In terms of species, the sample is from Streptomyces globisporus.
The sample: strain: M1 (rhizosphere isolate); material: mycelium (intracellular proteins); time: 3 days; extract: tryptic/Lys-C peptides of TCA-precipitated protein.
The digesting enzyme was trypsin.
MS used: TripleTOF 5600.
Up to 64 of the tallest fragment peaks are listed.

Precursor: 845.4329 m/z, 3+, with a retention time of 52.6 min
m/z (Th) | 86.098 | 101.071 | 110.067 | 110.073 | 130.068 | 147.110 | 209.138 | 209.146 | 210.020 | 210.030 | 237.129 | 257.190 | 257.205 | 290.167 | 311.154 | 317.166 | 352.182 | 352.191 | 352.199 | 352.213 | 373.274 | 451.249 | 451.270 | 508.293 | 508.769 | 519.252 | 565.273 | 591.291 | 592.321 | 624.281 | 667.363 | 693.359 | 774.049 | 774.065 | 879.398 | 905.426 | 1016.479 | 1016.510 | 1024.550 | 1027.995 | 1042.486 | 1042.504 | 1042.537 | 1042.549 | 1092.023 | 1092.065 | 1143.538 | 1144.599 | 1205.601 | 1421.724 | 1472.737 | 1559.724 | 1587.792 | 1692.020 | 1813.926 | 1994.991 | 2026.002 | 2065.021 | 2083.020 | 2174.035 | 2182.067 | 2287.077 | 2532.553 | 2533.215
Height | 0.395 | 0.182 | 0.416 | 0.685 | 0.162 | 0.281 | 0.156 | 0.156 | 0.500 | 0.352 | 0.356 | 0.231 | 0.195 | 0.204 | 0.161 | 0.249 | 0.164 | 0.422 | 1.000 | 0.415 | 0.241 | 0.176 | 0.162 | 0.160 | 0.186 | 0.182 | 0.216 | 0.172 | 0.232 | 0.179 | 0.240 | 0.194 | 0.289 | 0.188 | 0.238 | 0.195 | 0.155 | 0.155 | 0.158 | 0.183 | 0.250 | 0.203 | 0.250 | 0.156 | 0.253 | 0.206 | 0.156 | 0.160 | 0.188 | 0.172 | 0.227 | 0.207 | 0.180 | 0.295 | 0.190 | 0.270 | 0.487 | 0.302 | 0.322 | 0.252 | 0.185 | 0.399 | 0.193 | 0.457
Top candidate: TLHVGPQITDGSLAQHWTGTWTK (prob. 90%)
Modifications: none
Monoisotopic mass: 2533.2714 Da
Matched intensity: 28%
Bond coverage: 9 of 22
Source protein: Peptidase S8 and S53, subtilisin, kexin, sedolisin (SGL43_05262, A0ABM9H3L1)
Residues: 760-782
Measured neutral mass: 2533.277 Da
Residues whose order the peaks leave open: T1-H3, P6-T9, G11-Q15, H16-W17, G19-T22
Fragment matches:
86.098 immonium L/I
101.071 immonium Q
110.073 immonium H
147.110 y1
352.199 b3
451.270 b4
508.293 b5
592.321 y5
693.359 y6
1016.510 y8
1042.504 y19 2+
1092.065 y20 2+
1472.737 y13
1587.792 y14
2083.020 b20-H2O